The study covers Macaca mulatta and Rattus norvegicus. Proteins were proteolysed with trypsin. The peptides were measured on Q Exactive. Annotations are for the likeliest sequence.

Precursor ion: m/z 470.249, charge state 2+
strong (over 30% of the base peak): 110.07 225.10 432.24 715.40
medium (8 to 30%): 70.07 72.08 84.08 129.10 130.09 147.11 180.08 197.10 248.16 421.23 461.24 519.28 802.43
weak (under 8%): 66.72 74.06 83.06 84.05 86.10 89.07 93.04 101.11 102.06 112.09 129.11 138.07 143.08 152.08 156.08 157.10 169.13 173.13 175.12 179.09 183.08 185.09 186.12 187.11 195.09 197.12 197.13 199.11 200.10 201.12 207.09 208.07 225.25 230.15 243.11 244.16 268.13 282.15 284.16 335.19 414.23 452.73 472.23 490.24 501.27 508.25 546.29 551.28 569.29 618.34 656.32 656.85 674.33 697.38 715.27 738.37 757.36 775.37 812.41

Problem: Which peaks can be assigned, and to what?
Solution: 147.11 -> y1, 248.16 -> y2, 335.19 -> y3, 432.24 -> y4, 519.28 -> y5, 618.34 -> y6, 715.40 -> y7, 802.43 -> y8, 225.10 -> b2, 508.25 -> b5, 129.10 -> y1-18, 130.09 -> y1-17, 230.15 -> y2-18, 414.23 -> y4-18, 501.27 -> y5-18, 697.38 -> y7-18, 207.09 -> b2-18, 490.24 -> b5-18, 674.33 -> b7-18, 775.37 -> b8-18, 197.10 -> a2, 461.24 -> precursor-18^2, 157.10 -> int SP-28, 169.13 -> int PV-28, 185.09 -> int SP, 187.11 -> int VS, 197.13 -> int PV, 284.16 -> int SPV, 569.29 -> int PVSPST, 70.07 -> P immonium, 72.08 -> V immonium, 74.06 -> T immonium, 84.08 -> K-17 immonium, 101.11 -> K immonium, 110.07 -> H immonium

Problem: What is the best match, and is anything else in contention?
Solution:
- HSPVSPSTK | very high

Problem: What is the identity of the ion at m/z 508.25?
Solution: Ion b5 is the peak at m/z 508.25: the first 5 residues (HSPVS), charge 1+.

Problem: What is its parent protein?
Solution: Ankyrin 2 (ANK2, F7H4E8, Macaca mulatta), residues 1874 to 1882; the same sequence is also encoded elsewhere (other genes: 1).

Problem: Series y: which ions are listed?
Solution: y1, y2, y3, y4, y5, y6, y7 and y8.